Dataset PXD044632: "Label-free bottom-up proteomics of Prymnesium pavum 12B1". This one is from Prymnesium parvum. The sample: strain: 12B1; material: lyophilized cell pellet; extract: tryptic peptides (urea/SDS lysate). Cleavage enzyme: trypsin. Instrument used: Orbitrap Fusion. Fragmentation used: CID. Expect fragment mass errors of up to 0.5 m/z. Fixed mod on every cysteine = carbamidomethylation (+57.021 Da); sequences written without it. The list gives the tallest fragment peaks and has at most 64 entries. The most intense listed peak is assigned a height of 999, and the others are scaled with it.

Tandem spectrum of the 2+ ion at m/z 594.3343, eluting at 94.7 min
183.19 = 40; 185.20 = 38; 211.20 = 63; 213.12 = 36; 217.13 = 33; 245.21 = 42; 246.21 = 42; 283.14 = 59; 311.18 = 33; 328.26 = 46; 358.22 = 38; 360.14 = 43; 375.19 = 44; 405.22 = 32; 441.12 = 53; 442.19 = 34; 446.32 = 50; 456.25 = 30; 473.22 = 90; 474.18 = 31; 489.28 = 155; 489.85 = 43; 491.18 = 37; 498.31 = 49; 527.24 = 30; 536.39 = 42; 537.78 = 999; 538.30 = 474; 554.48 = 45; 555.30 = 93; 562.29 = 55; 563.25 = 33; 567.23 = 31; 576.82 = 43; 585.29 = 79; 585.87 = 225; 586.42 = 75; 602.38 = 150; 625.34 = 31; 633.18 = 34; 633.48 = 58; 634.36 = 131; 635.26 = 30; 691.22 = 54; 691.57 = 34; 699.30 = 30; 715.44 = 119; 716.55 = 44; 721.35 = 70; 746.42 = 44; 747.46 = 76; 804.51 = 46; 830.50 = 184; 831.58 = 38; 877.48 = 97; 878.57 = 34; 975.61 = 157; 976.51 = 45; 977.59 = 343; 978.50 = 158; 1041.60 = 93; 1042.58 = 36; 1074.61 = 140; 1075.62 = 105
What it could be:
1. IPFDIINVEK	99%
Calculated monoisotopic mass: 1186.6598 Da | Intensity explained: 49% | Backbone bonds with an ion: 8 of 9 | Protein match: 50S ribosomal protein L25 (AB1Y20_022611, A0AB34JK13) | Position in protein: 149-158 | Protein's organism: Prymnesium parvum
Interpreted peaks: 183.19 = a2 | 211.20 = b2 | 375.19 = y3 | 473.22 = b4 | 474.18 = b4+i | 489.28 = y4 | 537.78 = y9²⁺ | 602.38 = y5 | 715.44 = y6 | 716.55 = y6+i | 830.50 = y7 | 831.58 = y7+i | 977.59 = y8 | 978.50 = y8+i | 1041.60 = b9 | 1042.58 = b9+i | 1074.61 = y9 | 1075.62 = y9+i